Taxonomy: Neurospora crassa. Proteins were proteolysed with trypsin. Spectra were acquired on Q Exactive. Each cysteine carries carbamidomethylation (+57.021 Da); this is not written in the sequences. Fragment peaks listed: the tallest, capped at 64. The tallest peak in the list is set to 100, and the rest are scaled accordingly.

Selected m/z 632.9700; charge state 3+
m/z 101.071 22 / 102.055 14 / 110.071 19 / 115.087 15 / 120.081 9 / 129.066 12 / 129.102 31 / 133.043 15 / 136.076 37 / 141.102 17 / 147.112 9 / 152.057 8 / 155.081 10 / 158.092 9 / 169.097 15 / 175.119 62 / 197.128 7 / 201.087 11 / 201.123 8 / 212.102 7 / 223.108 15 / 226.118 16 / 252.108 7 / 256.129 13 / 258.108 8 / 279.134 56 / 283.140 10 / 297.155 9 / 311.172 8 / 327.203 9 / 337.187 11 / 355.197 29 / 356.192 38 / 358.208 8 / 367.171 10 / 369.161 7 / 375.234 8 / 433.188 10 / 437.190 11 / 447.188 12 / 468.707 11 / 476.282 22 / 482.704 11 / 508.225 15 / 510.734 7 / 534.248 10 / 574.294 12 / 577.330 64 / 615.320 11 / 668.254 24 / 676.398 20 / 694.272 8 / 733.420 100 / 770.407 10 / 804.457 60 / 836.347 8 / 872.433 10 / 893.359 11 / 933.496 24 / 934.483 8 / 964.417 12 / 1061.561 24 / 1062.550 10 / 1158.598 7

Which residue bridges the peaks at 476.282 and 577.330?
It works out to 101.048, which fits threonine (T) (residue mass 101.048).

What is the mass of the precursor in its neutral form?
The m/z less the proton mass (1.00728), all multiplied by 3, is 1895.888 Da.

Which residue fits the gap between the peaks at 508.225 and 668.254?
Subtraction gives 160.029, which matches the residue mass of cysteine (C) with carbamidomethylation (160.031).

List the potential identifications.
1. GQHNACPAGAEAGVTTSIR: secure, 99%

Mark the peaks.
imm(Q)	101.071
imm(E)	102.055
imm(H)	110.071
int. AG	129.066
imm(C(cam))	133.043
int. PA-CO	141.102
a2	158.092
int. PA	169.097
y1	175.119
int. AE	201.087
int. VT	201.123
int. PAG	226.118
int. HN	252.108
int. GAE	258.108
int. PAGA	297.155
y3-NH3	358.208
y3	375.234
b4	437.190
b9++	447.188
y4	476.282
b10++	482.704
b5	508.225
y5	577.330
y13++	615.320
b6	668.254
y6	676.398
y7	733.420
y8	804.457
b8	836.347
b9	893.359
y9	933.496
y11	1061.561

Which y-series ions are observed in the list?
y1, y3, y4, y5, y6, y7, y8, y9, y11 and y13.

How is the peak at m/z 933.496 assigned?
The annotation at m/z 933.496 is y9, which stands for the last 9 residues (EAGVTTSIR), charge 1+.

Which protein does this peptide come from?
GTP-binding protein (NCU03066, Q7SCS5), residues 335 to 353.